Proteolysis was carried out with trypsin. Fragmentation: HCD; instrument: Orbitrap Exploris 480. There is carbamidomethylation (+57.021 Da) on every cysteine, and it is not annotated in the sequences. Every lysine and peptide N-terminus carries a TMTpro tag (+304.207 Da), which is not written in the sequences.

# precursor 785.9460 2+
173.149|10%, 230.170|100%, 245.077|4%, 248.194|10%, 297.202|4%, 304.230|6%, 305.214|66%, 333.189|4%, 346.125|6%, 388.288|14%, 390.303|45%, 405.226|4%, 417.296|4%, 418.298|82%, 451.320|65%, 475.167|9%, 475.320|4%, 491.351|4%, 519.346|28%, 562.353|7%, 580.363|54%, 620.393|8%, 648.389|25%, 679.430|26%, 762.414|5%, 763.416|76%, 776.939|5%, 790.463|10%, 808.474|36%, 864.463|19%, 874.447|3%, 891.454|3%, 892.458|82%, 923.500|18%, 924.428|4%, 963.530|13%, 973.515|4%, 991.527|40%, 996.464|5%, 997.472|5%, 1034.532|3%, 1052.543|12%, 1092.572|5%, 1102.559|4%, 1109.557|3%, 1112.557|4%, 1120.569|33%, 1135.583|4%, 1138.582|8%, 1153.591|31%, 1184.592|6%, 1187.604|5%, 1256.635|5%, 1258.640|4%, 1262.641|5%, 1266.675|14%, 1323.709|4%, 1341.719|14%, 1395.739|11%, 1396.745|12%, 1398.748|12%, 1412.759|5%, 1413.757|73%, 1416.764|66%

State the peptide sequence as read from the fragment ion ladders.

The neutral mass calculated from the precursor m/z 785.9460 and charge 2+ is 1569.877 Da.

From the C-terminus, the y series, with water plus one proton (19.018) as its origin:
y1 451.320: +432.302 = K(+304.21)
y2 580.363: +129.043 = E
y3 679.430: +99.067 = V
y4 808.474: +129.044 = E
y5 923.500: +115.026 = D
y6 1052.543: +129.043 = E
y7 1153.591: +101.048 = T
Step from the last y ion to MH+: 417.29 = L/I with the terminal +304.21

b series (read from the N-terminus; start 1.007, a proton):
b1 418.298: +417.291 = L/I with the terminal +304.21
b2 519.346: +101.048 = T
b3 648.389: +129.043 = E
b4 763.416: +115.027 = D
b5 892.458: +129.042 = E
b6 991.527: +99.069 = V
b7 1120.569: +129.042 = E
Between the last b ion and the whole peptide (MH+ - H2O): 432.31 = K(+304.21)

So the match is LTEDEVEK, and its mass works out to 1569.875 Da. Telling L from I takes more than these masses.

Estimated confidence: very high
What each peak is: 245.077 is ED internal | 305.214 is tag ion | 346.125 is TED internal | 390.303 is a1 | 418.298 is b1 | 451.320 is y1 | 475.167 is TEDE internal | 491.351 is a2 | 519.346 is b2 | 562.353 is y2-H2O | 580.363 is y2 | 620.393 is a3 | 648.389 is b3 | 679.430 is y3 | 763.416 is b4 | 776.939 is p-H2O^2 | 790.463 is y4-H2O | 808.474 is y4 | 864.463 is a5 | 874.447 is b5-H2O | 892.458 is b5 | 923.500 is y5 | 963.530 is a6 | 973.515 is b6-H2O | 991.527 is b6 | 1034.532 is y6-H2O | 1052.543 is y6 | 1092.572 is a7 | 1102.559 is b7-H2O | 1120.569 is b7 | 1135.583 is y7-H2O | 1153.591 is y7